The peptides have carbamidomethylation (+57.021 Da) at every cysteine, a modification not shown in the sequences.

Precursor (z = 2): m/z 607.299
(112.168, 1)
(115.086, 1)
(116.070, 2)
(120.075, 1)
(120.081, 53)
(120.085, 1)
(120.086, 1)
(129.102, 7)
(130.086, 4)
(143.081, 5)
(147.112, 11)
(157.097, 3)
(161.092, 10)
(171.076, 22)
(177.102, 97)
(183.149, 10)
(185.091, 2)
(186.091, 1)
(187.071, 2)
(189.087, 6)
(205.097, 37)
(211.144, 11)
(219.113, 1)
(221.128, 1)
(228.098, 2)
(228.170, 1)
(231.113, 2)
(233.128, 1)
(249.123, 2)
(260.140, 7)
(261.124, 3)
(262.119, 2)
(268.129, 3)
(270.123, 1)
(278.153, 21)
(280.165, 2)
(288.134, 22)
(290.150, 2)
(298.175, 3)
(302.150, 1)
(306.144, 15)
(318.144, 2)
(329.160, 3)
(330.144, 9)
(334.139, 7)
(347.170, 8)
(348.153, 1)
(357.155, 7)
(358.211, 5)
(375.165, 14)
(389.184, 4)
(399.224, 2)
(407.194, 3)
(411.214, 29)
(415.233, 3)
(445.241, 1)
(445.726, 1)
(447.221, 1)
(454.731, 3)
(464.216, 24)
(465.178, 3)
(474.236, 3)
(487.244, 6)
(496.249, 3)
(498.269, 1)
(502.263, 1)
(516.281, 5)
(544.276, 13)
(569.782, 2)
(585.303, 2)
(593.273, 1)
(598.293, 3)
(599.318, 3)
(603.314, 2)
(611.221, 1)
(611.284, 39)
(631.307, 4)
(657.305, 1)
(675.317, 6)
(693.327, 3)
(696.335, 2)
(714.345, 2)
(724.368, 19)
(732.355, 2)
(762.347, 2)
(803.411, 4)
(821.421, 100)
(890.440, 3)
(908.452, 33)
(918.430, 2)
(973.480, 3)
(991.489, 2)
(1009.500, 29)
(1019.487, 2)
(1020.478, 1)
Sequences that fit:
1. GFTSPLFGEMK, 99%
Modifications: none
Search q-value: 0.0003
Measured neutral mass: 1212.583 Da
Fragment annotation:
821.421 y7
177.102 a2
120.081 immonium F
611.284 y5
205.097 b2
908.452 y8
411.214 y7^2+
1009.500 y9
464.216 y4
288.134 b3-18
171.076 int TS-18
278.153 y2
724.368 y6
306.144 b3
375.165 b4-18
544.276 int PLFGE
147.112 y1
211.144 int PL
183.149 int PL-28
161.092 int TS-28
334.139 int FGE
129.102 y1-18
260.140 y2-18
675.317 int PLFGEM
189.087 int TS
358.211 int PLF
130.086 y1-17
389.184 y3-18
803.411 y7-18
407.194 y3
465.178 int FGEM
454.731 y8^2+
415.233 int PLFG
261.124 y2-17
298.175 int SPL
890.440 y8-18
157.097 int SP-28
598.293 precursor-18^2+
496.249 y9-18^2+
249.123 int FT
185.091 int SP
991.489 y9-18
585.303 b6-18
187.071 int GE
231.113 int FT-18
399.224 int TSPL
569.782 y10-18^2+
918.430 b9-18
603.314 b6
280.165 int SPL-18
445.726 y8-18^2+
445.241 int SPLF
593.273 y5-18
221.128 int FT-28
447.221 int LFGE

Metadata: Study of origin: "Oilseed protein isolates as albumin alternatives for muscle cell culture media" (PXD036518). Conditions of this sample: organism: Brassica napus; material: rapeseed protein isolate; extract: alkaline extraction, acid precipitation, soluble at pH 7.2, ultrafiltration 3 kDa. The protease used was trypsin. The instrument was Orbitrap Exploris 480, and the fragmentation method was HCD.